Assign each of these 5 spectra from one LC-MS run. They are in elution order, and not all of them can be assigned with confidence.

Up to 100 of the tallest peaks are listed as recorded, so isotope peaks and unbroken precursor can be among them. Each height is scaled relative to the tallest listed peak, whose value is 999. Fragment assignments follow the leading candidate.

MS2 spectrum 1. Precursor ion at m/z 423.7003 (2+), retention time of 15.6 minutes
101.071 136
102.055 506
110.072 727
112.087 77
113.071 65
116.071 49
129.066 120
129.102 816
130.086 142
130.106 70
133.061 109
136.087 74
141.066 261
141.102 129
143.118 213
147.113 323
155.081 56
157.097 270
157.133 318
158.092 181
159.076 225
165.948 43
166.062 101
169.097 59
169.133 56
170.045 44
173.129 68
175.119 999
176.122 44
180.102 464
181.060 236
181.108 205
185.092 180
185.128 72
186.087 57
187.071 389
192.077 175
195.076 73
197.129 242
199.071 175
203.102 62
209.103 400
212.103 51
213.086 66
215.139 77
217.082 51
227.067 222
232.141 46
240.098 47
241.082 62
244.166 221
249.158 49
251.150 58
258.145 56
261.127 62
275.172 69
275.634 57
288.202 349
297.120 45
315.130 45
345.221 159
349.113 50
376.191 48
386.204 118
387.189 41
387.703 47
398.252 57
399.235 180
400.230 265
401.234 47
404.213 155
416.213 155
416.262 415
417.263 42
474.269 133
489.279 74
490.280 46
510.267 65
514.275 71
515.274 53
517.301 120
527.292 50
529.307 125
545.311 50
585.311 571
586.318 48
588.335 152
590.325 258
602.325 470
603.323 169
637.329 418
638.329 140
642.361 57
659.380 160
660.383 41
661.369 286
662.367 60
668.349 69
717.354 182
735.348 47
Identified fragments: [(101.07, "imm Q"), (102.06, "a1"), (112.09, "imm R-NH3"), (158.09, "y1-NH3"), (175.12, "y1"), (176.12, "y1 isotope"), (217.08, "a2"), (227.07, "b2-H2O"), (288.20, "y2"), (297.12, "int(GEQ-H2O)"), (315.13, "int(GEQ)"), (398.25, "y3-H2O"), (399.24, "y3-NH3"), (416.26, "y3"), (417.26, "y3 isotope"), (527.29, "y4-H2O"), (545.31, "y4"), (602.33, "y5"), (603.32, "y5 isotope"), (717.35, "y6")]
Assignment: EDGEQLR
Confidence: 98%
Modified residues: none | Theoretical neutral mass: 845.3879 Da | Matched intensity: 26%

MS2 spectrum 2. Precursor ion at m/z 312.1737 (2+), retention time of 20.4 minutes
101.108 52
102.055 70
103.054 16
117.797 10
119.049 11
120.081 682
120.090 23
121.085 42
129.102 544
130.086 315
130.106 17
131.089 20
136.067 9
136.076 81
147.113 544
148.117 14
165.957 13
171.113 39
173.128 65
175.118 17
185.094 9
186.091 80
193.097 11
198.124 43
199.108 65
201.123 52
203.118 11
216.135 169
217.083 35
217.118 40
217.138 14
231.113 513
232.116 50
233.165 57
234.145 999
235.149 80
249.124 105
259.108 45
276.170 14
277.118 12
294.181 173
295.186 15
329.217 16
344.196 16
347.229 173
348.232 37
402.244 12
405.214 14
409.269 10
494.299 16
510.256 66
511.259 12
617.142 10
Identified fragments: no ion series assigned
Assignment: no reliable match

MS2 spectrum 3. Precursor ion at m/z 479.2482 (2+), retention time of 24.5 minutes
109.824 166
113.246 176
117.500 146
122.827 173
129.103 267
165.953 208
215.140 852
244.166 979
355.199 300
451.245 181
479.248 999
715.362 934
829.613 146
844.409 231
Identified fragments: [(129.10, "y1-H2O"), (215.14, "a2"), (244.17, "y2"), (355.20, "y3-H2O"), (479.25, "prec++"), (715.36, "y6"), (844.41, "y7")]
Assignment: IENIDEPK
Confidence: 90%
Modified residues: none | Theoretical neutral mass: 956.4815 Da | Matched intensity: 79%

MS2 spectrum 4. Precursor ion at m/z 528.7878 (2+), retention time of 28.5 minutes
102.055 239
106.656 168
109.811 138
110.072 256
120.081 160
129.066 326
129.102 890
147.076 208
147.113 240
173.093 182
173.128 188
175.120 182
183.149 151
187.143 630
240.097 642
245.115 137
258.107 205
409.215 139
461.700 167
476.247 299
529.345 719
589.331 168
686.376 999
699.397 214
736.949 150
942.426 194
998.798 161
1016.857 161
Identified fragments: [(102.06, "a1"), (129.10, "y1-H2O"), (147.11, "y1"), (240.10, "b2-H2O"), (258.11, "b2"), (476.25, "y4"), (589.33, "y5"), (686.38, "y6")]
Assignment: EQLPLSNQK
Confidence: 95%
Modified residues: none | Theoretical neutral mass: 1055.5611 Da | Matched intensity: 44%

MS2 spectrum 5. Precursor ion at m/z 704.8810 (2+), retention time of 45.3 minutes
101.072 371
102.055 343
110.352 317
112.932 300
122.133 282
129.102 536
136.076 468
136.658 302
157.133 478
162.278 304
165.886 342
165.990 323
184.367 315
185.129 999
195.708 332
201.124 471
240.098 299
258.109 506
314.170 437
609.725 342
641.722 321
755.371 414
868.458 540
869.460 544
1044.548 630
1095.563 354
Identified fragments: [(101.07, "imm Q"), (102.06, "imm E"), (157.13, "a2"), (185.13, "b2"), (314.17, "b3"), (755.37, "y6"), (868.46, "y7"), (869.46, "b8"), (1095.56, "y9")]
Assignment: AIEQVLQSDHIR
Confidence: 75%

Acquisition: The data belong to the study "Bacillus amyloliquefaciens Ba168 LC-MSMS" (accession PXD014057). The biological source of the sample is Bacillus amyloliquefaciens. Recorded for this sample: strain: Ba168 (CGMCC 6462); material: culture supernatant proteins; medium: inorganic nitrogen medium (glucose, ammonium sulfate); time: 72 h; extract: ammonium sulfate precipitate, tryptic digest. Digestion of the proteins employed trypsin. Run on Q Exactive.